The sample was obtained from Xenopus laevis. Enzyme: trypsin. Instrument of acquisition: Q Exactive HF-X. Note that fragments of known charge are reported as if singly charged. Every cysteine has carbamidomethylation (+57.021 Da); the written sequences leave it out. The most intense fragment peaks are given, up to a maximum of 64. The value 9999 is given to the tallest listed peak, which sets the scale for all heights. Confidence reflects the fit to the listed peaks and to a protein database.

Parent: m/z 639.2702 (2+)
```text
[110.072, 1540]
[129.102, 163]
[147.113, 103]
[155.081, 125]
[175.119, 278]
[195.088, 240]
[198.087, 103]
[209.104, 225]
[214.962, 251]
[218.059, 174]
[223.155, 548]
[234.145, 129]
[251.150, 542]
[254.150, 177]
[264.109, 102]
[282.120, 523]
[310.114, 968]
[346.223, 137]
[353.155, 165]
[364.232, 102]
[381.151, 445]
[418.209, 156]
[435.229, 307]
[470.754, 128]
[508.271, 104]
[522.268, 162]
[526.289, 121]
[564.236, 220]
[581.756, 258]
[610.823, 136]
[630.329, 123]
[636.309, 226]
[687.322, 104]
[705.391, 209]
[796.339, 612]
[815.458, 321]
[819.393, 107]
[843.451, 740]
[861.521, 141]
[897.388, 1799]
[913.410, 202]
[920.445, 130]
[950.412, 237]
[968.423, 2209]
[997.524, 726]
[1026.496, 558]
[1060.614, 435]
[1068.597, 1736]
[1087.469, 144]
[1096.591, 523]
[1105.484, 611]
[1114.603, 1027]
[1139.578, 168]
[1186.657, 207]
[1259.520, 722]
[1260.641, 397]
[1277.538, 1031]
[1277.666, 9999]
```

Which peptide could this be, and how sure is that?
N[Deamidated]GHATCNSPYR, 99%

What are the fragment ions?
110.072  H immonium
175.119  y1+
282.120  a3+
310.114  b3+
353.155  a4+
381.151  b4+
418.209  y3-NH3+
522.268  y4+
581.756  y10++
636.309  y5+
796.339  y6+
897.388  y7+
950.412  y8-H2O+
968.423  y8+
1087.469  y9-H2O+
1105.484  y9+
1277.538  prec+

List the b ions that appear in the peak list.
b3 and b4.

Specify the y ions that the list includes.
y1, y4, y5, y6, y7, y8, y9 and y10.

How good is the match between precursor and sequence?
The m/z should be 639.2700 in theory, so the error is +0.3 ppm.

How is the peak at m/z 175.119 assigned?
m/z 175.119, ion y1+, the last residue (R), charge 1+.